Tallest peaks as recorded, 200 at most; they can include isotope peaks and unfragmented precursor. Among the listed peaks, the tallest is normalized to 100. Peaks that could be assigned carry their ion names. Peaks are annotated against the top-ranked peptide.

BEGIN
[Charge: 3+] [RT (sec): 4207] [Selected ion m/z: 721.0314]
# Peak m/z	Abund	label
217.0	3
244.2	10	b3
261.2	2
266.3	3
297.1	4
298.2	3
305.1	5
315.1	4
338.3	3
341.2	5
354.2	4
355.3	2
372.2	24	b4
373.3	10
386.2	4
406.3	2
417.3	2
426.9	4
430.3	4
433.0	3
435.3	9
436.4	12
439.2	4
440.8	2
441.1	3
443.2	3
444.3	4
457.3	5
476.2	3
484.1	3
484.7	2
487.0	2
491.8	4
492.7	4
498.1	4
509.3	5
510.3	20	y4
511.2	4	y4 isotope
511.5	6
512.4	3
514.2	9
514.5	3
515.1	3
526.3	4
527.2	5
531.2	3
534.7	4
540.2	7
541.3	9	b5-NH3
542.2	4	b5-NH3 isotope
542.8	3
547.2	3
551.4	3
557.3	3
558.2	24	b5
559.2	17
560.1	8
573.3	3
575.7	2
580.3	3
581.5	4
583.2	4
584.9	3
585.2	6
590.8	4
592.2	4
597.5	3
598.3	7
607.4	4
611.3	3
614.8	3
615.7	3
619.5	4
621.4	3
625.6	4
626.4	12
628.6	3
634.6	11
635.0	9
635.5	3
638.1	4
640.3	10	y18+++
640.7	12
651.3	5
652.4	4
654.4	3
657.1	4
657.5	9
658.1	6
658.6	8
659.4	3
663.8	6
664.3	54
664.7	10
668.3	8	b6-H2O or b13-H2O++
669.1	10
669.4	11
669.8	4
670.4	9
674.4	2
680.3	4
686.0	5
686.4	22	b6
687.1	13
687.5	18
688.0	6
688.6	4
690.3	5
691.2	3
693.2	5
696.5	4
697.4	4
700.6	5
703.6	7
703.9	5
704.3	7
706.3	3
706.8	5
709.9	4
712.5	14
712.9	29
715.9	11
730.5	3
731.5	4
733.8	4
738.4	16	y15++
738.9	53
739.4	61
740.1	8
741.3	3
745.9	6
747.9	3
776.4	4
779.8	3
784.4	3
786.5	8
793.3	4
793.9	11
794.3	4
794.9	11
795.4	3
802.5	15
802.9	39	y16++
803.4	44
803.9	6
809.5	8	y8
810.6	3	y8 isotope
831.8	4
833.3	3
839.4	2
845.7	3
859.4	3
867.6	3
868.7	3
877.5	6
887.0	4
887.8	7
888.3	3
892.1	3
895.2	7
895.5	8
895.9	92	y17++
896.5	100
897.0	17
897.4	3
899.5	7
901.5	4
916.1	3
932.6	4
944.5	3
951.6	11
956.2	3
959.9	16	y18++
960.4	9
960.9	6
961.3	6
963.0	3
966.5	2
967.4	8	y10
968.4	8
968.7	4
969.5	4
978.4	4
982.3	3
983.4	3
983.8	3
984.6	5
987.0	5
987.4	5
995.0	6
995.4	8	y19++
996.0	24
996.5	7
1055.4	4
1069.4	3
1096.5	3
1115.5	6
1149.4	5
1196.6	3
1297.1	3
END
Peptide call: TAAQWQPQALVSANGGAPTHR (90%)
Chemical formula: C93H145N31O29; Calculated mass: 2160.0824 Da; Explained intensity: 21%; Bond coverage: 8 of 20; Protein match: Uncharacterized protein (AB1Y20_014378, A0AB34IGV5); Location: 631-651; Species: Prymnesium parvum; Residues the ladder does not order: T1-A2, P7-V11, S12-A13, N14-A17, P18-R21

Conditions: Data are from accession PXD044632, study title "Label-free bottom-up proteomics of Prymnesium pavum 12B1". The origin of the sample is Prymnesium parvum. Conditions of this sample: strain: 12B1; material: lyophilized cell pellet; extract: tryptic peptides (urea/SDS lysate). The proteins were cleaved with trypsin. These are CID spectra acquired on Orbitrap Fusion. Fragments were measured at unit resolution, so match them within 0.5 m/z.